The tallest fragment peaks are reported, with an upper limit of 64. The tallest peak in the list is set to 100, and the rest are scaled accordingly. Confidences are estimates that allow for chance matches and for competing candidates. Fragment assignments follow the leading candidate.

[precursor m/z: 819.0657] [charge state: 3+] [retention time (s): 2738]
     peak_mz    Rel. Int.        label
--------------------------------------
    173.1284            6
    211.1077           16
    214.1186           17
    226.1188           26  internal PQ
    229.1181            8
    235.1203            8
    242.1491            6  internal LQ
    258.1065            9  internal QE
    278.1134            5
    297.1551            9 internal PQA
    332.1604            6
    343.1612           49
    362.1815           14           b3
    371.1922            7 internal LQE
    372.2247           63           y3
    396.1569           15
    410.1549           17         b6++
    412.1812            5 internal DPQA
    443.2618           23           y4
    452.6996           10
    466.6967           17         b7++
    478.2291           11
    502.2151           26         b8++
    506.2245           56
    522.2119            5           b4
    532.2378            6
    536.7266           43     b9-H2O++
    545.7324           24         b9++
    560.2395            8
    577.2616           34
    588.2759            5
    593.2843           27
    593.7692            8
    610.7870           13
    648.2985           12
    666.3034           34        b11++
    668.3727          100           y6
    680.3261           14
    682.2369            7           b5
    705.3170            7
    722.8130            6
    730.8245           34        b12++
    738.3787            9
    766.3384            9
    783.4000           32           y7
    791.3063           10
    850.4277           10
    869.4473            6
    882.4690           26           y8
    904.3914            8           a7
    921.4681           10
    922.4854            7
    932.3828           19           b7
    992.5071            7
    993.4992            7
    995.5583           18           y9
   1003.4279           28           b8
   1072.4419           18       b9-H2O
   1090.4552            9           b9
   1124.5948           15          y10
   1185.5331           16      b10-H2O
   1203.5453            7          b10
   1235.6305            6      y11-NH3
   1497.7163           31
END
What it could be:
1) (-17.03)-QLHC(+57.02)C(+57.02)HLASLQELVDPQAPQK [99%]
PTMs: cyclisation to pyroglutamate on the N-terminus, carbamidomethylation on C4 and carbamidomethylation on C5
Molecular formula: C105H167N31O33S2
Monoisotopic mass: 2454.1784 Da
Precursor error: -1.3 ppm
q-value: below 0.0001
Source protein: tRNA (guanine-N(7)-)-methyltransferase non-catalytic subunit WDR4 (WDR4, P57081)
Protein positions: 223-243
Species: Homo sapiens

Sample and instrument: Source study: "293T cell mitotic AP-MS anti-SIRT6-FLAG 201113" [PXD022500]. Sample from Homo sapiens. The sample: strain: HEK293T; material: cells; treatment: paclitaxel (mitotic arrest); time: mitosis; medium: DMEM with 10% fetal bovine serum; extract: anti-FLAG immunoprecipitation, in-gel digest. The digestion used trypsin. Mass spectrometer Q Exactive HF, fragmentation HCD.